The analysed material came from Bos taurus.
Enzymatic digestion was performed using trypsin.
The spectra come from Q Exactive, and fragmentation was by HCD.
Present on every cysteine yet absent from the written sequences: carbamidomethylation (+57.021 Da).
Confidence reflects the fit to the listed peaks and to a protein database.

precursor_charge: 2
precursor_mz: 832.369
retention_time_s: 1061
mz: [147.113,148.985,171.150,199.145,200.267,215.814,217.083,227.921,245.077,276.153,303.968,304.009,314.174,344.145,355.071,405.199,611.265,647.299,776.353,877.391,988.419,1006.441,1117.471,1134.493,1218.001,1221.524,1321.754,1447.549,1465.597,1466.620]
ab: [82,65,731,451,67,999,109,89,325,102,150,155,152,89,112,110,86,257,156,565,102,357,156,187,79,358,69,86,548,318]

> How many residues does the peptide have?
14 amino acid residues.

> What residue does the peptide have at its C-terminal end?
Lysine, symbol K.

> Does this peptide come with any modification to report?
No, there is none to report.

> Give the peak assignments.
[(147.113, "y1 +K"), (276.153, "y2 +E"), (405.199, "y3 +E"), (647.299, "y5 +NQ"), (877.391, "y7 +TE"), (1006.441, "y8 +E"), (1134.493, "y9 +Q"), (1221.524, "y10 +S"), (611.265, "y10^2"), (1465.597, "y12 +DE"), (199.145, "b2 +VV"), (314.174, "b3 +D"), (988.419, "y8-H2O"), (1117.471, "y9-NH3"), (171.150, "a2"), (217.083, "int. ES"), (245.077, "int. DE"), (344.145, "int. VDE")]

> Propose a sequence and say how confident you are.
VVDESQETENQEEK (0.99)

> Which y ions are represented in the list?
y1, y2, y3, y5, y7, y8, y9, y10 and y12.

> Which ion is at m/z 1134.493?
The peak at m/z 1134.493 belongs to y9, i.e. the last 9 residues (QETENQEEK), charge 1+.